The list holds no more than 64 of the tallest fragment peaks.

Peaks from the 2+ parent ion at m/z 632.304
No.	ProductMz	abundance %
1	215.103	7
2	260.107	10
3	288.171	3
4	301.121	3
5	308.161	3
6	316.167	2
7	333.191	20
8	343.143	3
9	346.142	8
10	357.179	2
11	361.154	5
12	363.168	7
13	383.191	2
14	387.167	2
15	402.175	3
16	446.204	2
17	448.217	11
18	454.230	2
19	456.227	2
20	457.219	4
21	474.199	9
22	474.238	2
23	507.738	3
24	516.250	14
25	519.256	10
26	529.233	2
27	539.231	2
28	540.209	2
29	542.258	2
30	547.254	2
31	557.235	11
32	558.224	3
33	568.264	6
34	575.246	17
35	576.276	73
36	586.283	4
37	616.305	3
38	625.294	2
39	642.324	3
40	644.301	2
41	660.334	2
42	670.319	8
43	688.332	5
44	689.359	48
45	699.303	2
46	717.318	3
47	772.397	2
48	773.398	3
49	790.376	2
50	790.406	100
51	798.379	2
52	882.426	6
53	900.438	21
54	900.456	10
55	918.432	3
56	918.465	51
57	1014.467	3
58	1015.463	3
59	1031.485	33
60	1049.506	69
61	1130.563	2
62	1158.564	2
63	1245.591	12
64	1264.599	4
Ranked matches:
#1 DVMQTIGADWK (0.99)
Mods: none
Elemental formula: C55H86N14O18S
Matched intensity: 81%
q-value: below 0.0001
Observed mass: 1262.593 Da
Matched peaks: b2 = 215.103; int MQ = 260.107; y2-NH3 = 316.167; y2 = 333.191; int MQT-H2O = 343.143; b3 = 346.142; int MQT = 361.154; a4 = 446.204; y3 = 448.217; b4 = 474.199; int MQTI = 474.238; y9-H2O²⁺ = 516.250; y4 = 519.256; a5 = 547.254; b5-H2O = 557.235; b5-NH3 = 558.224; b5 = 575.246; y5 = 576.276; a6 = 660.334; b6-H2O = 670.319; b6 = 688.332; y6 = 689.359; y7-H2O = 772.397; y7 = 790.406; b8-H2O = 798.379; y8-H2O = 900.456; y8 = 918.465; y9-H2O = 1031.485; y9 = 1049.506; y10-H2O = 1130.563

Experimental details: The sample originates from Akkermansia muciniphila ATCC BAA-835. Conditions of this sample: strain: ATCC BAA-835; treatment: monoculture; medium: BHI base medium; material: cell pellet; time: 24 h. Cleaved with trypsin. Source instrument: timsTOF Pro.